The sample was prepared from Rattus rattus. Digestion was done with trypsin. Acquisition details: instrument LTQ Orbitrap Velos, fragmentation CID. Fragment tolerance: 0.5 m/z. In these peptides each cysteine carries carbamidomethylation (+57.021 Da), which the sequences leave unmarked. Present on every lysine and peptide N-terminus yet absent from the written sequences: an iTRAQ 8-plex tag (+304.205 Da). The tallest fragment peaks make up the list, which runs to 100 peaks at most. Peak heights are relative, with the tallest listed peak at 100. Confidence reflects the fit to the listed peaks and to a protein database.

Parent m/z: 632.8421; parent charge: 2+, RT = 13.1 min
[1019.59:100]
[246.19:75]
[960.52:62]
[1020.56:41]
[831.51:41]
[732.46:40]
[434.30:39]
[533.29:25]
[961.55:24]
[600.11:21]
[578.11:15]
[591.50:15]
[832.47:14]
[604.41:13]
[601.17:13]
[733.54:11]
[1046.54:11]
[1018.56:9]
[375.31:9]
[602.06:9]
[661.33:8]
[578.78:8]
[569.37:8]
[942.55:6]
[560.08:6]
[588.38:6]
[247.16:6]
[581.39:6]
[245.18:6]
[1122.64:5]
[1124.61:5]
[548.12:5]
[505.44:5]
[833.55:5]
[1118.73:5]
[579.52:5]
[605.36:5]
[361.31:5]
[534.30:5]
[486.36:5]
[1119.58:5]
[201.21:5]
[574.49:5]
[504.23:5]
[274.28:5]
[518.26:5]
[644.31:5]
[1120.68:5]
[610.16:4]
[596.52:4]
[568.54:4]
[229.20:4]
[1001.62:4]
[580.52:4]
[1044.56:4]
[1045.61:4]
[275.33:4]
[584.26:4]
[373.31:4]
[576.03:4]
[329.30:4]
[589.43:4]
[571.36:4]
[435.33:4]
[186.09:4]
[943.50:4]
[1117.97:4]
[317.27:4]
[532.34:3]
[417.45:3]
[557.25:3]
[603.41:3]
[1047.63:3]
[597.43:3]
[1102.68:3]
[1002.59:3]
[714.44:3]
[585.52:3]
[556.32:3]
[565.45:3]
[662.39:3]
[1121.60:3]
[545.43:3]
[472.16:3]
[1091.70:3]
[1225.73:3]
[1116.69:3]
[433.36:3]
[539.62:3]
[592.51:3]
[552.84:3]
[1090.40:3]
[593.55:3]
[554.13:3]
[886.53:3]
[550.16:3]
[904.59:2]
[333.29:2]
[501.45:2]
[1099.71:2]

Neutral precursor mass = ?
1263.670 Da, where the mass equals 2 times (m/z − 1.00728).

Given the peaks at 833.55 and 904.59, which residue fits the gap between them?
Taking the difference yields 71.04, in agreement with alanine (A), residue mass 71.04.

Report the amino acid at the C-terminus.
Arginine, symbol R.

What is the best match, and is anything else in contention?
EVAQTADAR
Posterior probability: 0.99

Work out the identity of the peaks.
y(2)-17: 229.20
y(2): 246.19
y(3): 361.31
b(1): 434.30
b(1) 13C: 435.33
a(2): 505.44
y(5) or b(2): 533.29
b(3): 604.41
b(3) 13C: 605.36
y(6)-17: 644.31
y(6): 661.33
y(6) 13C: 662.39
y(7) or b(4): 732.46
y(8): 831.51
y(8) 13C: 832.47
b(5): 833.55
b(6)-18: 886.53
b(6): 904.59
b(7)-18: 1001.62
b(7): 1019.59
b(7) 13C: 1020.56

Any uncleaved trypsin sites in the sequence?
It has none.